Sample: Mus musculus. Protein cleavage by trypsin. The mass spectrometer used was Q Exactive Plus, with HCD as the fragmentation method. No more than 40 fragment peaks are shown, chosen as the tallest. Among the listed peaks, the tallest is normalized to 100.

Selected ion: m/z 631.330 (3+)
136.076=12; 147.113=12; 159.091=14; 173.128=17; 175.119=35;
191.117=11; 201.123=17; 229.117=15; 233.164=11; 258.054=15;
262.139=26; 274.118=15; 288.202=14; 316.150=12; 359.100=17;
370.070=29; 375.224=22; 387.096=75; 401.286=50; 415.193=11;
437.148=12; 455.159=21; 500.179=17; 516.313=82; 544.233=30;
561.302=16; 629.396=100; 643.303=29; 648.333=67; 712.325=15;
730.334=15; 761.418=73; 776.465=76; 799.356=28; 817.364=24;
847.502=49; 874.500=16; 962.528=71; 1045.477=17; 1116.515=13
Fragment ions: 175.119: y1, 288.202: y2, 401.286: y3, 516.313: y4, 629.396: y5, 776.465: y6, 847.502: y7, 962.528: y8, 415.193: b3, 544.233: b4, 643.303: b5, 730.334: b6, 817.364: b7, 1045.477: b9, 1116.515: b10, 712.325: b6-H2O, 799.356: b7-H2O, 173.128: int SL-CO, 201.123: int SL, 229.117: int EV, 316.150: int EVS
Peptide candidates:
1. (+57.02)-KNDEVSSLDAFLDLIR (tentative, 50%)
2. K(+57.02)NDEVSSLDAFLDLIR (speculative, 20%)